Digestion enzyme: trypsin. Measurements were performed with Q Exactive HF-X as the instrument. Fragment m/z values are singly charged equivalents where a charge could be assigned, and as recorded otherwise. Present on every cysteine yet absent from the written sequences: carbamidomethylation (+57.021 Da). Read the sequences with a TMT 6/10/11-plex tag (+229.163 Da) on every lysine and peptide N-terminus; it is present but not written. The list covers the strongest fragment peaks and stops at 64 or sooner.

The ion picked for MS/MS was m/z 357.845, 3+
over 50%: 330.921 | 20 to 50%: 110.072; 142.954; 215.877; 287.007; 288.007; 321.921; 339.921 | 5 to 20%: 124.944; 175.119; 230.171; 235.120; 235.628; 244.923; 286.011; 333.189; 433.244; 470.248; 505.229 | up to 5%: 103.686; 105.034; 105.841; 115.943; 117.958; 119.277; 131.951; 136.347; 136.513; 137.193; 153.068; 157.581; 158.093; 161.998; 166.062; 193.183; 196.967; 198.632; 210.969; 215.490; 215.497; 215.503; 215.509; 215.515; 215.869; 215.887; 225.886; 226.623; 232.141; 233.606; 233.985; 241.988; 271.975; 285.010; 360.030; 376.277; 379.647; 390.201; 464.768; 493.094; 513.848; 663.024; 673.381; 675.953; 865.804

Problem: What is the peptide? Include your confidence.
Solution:
1. CDPHTGR (99%)

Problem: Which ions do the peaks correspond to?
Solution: y1 +R 175.119; y2 +G 232.141; y3 +T 333.189; y4 +H 470.248; y4++ 235.628; b1 +C 390.201; b2 +D 505.229; y1-NH3 158.093; y4-H2O++ 226.623; H immonium 110.072; tag ion 230.171

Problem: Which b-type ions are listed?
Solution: b1 and b2.